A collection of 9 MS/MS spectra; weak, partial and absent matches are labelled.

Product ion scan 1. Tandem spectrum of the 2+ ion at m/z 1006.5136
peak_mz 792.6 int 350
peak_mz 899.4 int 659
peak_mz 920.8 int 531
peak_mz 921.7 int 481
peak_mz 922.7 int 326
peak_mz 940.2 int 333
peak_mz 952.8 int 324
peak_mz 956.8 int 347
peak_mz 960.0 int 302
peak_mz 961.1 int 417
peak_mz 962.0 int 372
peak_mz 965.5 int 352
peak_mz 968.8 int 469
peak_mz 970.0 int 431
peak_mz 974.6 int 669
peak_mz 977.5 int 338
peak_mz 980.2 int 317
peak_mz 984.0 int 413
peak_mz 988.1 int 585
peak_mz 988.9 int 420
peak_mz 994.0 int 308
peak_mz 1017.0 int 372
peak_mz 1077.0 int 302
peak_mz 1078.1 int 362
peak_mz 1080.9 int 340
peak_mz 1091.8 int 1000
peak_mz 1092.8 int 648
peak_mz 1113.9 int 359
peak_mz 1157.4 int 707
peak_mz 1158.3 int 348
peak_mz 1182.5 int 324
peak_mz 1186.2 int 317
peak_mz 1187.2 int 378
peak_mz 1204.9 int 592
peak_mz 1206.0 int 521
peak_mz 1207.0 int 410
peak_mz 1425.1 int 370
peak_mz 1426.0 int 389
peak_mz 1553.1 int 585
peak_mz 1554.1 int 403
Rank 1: M(+15.99)VVIGAGYIGLEMGSVWGR via the M+1 peak
Assignment confidence: medium
Neutral mass: 2011.013 Da (M+1 peak)
Annotation: y10 = 1091.8, y10 isotope = 1092.8, y11 = 1204.9, y15 = 1553.1, b9 = 920.8, y11 isotope = 1206.0, y8 = 921.7, y15 isotope = 1554.1, y13 isotope = 1426.0, y13 = 1425.1, y7 = 792.6, y8 isotope = 922.7

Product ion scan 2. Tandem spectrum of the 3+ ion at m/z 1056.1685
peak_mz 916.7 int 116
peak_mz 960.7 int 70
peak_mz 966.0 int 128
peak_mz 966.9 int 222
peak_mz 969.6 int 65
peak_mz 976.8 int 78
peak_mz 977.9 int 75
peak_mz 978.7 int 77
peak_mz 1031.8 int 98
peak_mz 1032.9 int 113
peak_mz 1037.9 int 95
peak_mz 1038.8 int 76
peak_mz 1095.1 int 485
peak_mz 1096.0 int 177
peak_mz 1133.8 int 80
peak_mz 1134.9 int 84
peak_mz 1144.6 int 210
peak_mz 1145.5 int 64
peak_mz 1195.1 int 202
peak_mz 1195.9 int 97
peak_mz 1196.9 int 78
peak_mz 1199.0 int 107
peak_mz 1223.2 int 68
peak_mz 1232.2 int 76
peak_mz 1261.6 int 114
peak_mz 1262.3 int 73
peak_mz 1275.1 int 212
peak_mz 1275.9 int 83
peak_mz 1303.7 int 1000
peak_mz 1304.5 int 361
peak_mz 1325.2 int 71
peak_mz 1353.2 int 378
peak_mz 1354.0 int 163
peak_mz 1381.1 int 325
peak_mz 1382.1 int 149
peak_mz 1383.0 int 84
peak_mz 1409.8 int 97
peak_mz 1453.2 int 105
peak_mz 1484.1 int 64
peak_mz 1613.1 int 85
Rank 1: SQGLEAEFHELDVSSSQSVSAMAAWLQQ(+0.98)K via the M+2 peak
Assignment confidence: very low
Lower-ranked matches: SQGLEAEFHELDVSSSQSVSAMAAWLQ(+0.98)QK via the M+2 peak (very low); SQ(+0.98)GLEAEFHELDVSSSQSVSAMAAWLQQK via the M+2 peak (very low); SQGLEAEFHELDVSSSQSVSAMAAWLQQK via the M+3 peak (very low)
Neutral mass: 3165.484 Da (M+2 peak)
Annotation, assuming the first: y12-NH3 = 1303.7, b21++ = 1095.1, y12-NH3 isotope = 1304.5, b26++ = 1381.1, b18++ = 966.9

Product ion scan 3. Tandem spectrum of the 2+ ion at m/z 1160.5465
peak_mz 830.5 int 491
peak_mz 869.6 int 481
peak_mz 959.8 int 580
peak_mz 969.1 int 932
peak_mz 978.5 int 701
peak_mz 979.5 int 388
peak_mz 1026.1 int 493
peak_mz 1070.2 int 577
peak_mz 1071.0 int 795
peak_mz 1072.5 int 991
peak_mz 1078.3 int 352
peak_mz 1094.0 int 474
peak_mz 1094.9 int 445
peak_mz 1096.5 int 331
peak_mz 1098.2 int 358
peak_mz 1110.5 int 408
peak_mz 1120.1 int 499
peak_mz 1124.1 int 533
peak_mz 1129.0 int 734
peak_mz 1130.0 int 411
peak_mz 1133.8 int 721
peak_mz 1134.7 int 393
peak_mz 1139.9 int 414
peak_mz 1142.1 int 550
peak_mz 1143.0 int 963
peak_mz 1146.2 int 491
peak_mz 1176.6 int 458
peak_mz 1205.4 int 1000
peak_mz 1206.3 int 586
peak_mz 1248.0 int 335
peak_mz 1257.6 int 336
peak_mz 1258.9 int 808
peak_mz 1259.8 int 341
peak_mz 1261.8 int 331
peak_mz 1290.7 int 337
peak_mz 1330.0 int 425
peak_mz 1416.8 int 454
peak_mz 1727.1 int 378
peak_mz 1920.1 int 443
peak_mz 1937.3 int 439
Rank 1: LGVNPIM(+31.99)M(+15.99)SAGELESGNAGEPAK
Assignment confidence: low
Neutral mass: 2319.078 Da
Annotation: y11 = 1072.5, y19++ = 969.1, y13 = 1258.9, y10 = 959.8, y20++ = 1026.1, y9 = 830.5, y15 = 1416.8, y19 = 1937.3, y14 = 1330.0, y17 = 1727.1, y13 isotope = 1259.8

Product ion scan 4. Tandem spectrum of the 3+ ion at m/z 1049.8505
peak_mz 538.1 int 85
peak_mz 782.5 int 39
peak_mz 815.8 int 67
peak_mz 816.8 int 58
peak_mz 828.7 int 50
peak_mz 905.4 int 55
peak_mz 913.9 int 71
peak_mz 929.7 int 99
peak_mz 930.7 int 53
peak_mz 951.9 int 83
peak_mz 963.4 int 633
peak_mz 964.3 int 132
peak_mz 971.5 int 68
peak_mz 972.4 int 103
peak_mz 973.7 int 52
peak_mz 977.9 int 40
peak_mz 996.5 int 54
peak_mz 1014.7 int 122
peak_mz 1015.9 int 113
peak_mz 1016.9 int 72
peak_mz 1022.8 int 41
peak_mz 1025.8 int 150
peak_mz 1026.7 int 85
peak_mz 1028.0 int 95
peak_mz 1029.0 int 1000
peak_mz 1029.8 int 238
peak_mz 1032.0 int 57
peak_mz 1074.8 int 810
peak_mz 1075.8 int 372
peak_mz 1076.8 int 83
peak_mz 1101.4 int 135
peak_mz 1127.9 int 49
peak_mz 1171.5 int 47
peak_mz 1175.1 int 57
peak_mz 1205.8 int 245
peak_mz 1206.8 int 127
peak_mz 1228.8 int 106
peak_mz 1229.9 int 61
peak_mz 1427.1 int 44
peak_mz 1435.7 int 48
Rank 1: no reliable match
Neutral mass: 3146.530 Da

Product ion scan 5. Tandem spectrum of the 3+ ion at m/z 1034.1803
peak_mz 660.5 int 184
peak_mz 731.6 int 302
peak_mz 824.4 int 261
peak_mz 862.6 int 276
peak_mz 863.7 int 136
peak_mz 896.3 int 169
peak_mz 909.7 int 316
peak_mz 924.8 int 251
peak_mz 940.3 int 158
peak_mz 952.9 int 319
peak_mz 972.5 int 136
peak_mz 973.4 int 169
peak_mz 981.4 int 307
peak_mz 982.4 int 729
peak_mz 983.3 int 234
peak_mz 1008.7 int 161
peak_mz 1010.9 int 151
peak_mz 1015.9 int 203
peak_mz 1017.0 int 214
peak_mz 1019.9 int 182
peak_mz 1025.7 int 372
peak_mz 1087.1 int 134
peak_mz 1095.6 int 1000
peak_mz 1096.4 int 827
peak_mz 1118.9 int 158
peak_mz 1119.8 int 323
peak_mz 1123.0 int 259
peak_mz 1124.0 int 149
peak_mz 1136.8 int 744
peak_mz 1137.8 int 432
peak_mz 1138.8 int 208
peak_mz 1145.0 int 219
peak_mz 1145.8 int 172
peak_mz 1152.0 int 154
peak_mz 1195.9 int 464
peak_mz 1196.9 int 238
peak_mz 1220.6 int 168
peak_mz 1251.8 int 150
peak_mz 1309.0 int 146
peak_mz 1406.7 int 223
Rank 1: LSPFSDYVGAVDSNPLQLGLYMAEELNR via the M+2 peak
Assignment confidence: medium
Lower-ranked matches: LSPFSDYVGAVDSN(+0.98)PLQLGLYMAEELNR via the M+1 peak (very low); LSPFSDYVGAVDSNPLQ(+0.98)LGLYMAEELNR via the M+1 peak (very low)
Neutral mass: 3099.519 Da (M+2 peak)
Annotation, assuming the first: y20++ = 1095.6, b11 = 1136.8, y17++ = 982.4, y10 = 1195.9, b11 isotope = 1137.8, y8 = 1025.7, b18++ = 952.9, b8 = 909.7, b19++ = 981.4, y6 = 731.6, y7 = 862.6, y14++ = 824.4, y16++ = 924.8, y10 isotope = 1196.9, y5 = 660.5, b17++ = 896.3, y17-H2O++ = 973.4, y8-NH3 = 1008.7, b12 = 1251.8, y11 = 1309.0, y7 isotope = 863.7

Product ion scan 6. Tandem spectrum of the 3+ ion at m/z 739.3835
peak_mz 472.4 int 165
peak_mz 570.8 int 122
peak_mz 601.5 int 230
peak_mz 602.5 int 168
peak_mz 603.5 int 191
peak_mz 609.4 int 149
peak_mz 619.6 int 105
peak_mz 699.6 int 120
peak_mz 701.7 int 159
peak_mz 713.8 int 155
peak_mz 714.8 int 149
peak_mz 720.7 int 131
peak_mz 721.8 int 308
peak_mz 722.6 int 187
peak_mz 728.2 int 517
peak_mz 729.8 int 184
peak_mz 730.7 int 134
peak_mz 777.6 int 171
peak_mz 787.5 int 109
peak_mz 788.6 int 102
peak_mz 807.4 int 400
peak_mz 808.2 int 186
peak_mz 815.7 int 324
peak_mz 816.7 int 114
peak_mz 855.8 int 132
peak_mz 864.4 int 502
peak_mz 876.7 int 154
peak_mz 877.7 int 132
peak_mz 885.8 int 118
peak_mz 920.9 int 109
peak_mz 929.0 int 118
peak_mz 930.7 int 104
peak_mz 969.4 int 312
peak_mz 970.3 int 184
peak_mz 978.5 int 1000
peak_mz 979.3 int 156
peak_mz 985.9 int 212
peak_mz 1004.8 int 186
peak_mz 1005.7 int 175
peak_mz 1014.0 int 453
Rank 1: W(+3.99)ADILKPGSVNTDPVFPNNK
Assignment confidence: fairly high
Chemical formula: C100H154N26O31 | Precursor error: +0.6 ppm | Neutral mass: 2215.129 Da
Annotation: y18++ or b18++ = 978.5, y16++ = 864.4, y19++ = 1014.0, y15++ = 807.4, y7 = 815.7, y5-H2O = 601.5, b5 = 603.5, y4 = 472.4, b13++ = 701.7, b8 = 885.8, y7 isotope = 816.7, y17++ = 920.9, y5 = 619.6, y8 = 930.7

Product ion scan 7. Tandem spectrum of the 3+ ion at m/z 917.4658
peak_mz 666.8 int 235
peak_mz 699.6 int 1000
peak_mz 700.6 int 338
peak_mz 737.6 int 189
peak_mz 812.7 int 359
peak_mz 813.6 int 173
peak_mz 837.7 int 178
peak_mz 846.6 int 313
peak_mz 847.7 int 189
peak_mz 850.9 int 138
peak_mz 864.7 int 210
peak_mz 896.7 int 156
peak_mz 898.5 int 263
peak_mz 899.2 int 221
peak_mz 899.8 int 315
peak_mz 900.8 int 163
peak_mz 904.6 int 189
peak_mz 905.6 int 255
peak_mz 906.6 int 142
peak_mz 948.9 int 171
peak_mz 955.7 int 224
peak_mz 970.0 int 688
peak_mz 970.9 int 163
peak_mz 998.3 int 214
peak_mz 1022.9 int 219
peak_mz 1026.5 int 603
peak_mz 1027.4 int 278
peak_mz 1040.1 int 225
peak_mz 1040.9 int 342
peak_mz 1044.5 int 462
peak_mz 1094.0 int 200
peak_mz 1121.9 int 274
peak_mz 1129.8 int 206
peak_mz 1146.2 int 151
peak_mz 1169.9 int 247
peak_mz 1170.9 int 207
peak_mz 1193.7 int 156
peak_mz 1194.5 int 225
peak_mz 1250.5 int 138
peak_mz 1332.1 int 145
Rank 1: IEEMAM(+15.99)YAGEGVGLIDEILPAASVVR via the M+1 peak
Assignment confidence: very low
Lower-ranked matches: IEEM(+15.99)AMYAGEGVGLIDEILPAASVVR via the M+1 peak (very low)
Neutral mass: 2749.376 Da (M+1 peak)
Annotation, assuming the first: y7 = 699.6, b19++ = 1026.5, y8 = 812.7, y7 isotope = 700.6, y11 = 1169.9, b8 = 955.7, y11 isotope = 1170.9, y8 isotope = 813.6

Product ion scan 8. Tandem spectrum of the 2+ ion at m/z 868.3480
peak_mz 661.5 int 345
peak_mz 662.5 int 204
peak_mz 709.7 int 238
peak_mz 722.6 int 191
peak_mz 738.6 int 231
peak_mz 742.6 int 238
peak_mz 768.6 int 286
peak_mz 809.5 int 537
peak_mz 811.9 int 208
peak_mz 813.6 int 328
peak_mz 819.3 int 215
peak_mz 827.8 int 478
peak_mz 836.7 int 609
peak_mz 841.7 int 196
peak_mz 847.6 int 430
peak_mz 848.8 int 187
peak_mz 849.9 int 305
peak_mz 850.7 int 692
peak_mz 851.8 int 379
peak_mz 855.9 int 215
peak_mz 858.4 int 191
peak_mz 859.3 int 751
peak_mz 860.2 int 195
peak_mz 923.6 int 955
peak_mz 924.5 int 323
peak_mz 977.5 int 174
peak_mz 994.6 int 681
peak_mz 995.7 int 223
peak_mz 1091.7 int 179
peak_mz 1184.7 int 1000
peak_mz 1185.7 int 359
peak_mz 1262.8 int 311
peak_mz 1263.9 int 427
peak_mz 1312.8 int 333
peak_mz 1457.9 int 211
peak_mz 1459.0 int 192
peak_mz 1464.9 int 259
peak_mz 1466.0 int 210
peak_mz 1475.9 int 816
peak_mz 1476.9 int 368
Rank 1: LM(+15.99)YQW(+3.99)ANSDDDDSR
Assignment confidence: fairly high
Chemical formula: C70H102N20O30S | Precursor error: +1.3 ppm | Neutral mass: 1734.681 Da
Annotation: y10 = 1184.7, y8 = 923.6, y12 = 1475.9, prec-H2O++ = 859.3, y9 = 994.6, y7 = 809.5, y12 isotope = 1476.9, y10 isotope = 1185.7, y11 = 1312.8, b6 = 813.6, y8 isotope = 924.5, b5 = 742.6, y12++ = 738.6, y9 isotope = 995.7, y13++ = 811.9, y6 = 722.6, y9-NH3 = 977.5

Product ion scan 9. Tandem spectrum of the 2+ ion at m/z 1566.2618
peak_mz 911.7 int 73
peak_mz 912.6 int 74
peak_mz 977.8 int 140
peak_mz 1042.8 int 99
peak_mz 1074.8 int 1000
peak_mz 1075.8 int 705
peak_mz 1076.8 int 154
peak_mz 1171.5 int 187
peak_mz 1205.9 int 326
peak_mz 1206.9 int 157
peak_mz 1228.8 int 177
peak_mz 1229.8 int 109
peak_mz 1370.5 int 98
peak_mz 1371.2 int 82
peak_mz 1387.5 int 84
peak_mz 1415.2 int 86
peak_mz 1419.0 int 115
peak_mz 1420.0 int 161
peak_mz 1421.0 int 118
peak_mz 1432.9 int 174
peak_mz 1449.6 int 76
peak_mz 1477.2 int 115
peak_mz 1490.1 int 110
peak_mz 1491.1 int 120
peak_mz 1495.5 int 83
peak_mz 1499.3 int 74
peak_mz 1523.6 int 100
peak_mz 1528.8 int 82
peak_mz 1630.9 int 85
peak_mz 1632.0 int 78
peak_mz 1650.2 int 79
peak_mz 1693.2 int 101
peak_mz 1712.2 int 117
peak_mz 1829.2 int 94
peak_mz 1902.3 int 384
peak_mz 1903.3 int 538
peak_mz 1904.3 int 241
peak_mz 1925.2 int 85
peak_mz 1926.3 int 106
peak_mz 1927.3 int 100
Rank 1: EGPENIAAFIGEPLMAAGGVMPPPATYWDK via the M+2 peak
Assignment confidence: low
Neutral mass: 3130.509 Da (M+2 peak)
Annotation: y9 = 1074.8, y9 isotope = 1075.8, y18 isotope = 1903.3, y18 = 1902.3, y10 = 1205.9, b12 = 1228.8, y10 isotope = 1206.9, y8 = 977.8, y14 isotope = 1491.1, b17 = 1712.2, y13 = 1419.0, y14 = 1490.1, b12 isotope = 1229.8, b20 isotope = 1926.3, b10 = 1042.8, y27-H2O++ = 1415.2, b20 = 1925.2, b9-NH3 = 912.6, b9-H2O = 911.7

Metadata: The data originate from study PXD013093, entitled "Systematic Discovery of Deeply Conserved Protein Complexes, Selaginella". In terms of species, the sample is from Selaginella moellendorffii. Protease for the digest: trypsin. Spectrometer: Orbitrap Fusion Lumos. Fragments were measured at unit resolution, so match them within 0.5 m/z.